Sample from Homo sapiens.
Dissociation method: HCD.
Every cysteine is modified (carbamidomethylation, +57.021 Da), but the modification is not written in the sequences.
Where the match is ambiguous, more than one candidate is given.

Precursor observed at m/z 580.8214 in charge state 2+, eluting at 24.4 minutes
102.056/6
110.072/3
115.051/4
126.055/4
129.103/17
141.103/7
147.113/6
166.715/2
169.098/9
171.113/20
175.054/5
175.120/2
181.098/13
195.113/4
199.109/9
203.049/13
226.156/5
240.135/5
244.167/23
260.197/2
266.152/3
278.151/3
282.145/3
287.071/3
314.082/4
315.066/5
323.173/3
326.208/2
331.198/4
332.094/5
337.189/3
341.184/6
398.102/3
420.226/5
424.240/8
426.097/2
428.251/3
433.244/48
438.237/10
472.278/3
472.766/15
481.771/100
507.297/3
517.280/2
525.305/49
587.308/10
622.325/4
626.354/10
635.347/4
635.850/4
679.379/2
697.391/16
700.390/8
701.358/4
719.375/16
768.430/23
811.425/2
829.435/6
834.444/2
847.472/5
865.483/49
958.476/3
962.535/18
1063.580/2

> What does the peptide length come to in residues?
The peptide is 12 residues long.

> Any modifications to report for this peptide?
The answer is no.

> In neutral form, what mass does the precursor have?
Taking the proton mass 1.00728 off the m/z and then multiplying by 2 gives 1159.628 Da.

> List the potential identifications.
PTPPAATPPSPK (confident)

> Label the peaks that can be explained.
ion	m/z
y1	147.11
y2	244.17
y3	331.20
y4	428.25
y5	525.31
y6	626.35
y7	697.39
y8	768.43
y9	865.48
y9++	433.24
y10	962.54
y10++	481.77
y11	1063.58
b2	199.11
y1-H2O	129.10
y2-H2O	226.16
y5-H2O	507.30
y7-H2O	679.38
y9-H2O	847.47
y9-H2O++	424.24
y10-H2O++	472.77
b2-H2O	181.10
b3-H2O	278.15
b6-H2O	517.28
a2	171.11
int. PA-CO	141.10
int. PA	169.10
int. PP	195.11
int. PAA	240.14
int. PPA	266.15
int. PPS	282.15
int. PPAA	337.19
int. PAAT	341.18
int. PPAAT	438.24

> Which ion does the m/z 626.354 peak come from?
The peak at m/z 626.354 is y6: the last 6 residues (TPPSPK), charge 1+.

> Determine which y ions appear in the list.
y1, y2, y3, y4, y5, y6, y7, y8, y9, y10 and y11.

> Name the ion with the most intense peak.
For m/z 481.771, the assignment is y10++: the last 10 residues (PPAATPPSPK), charge 2+.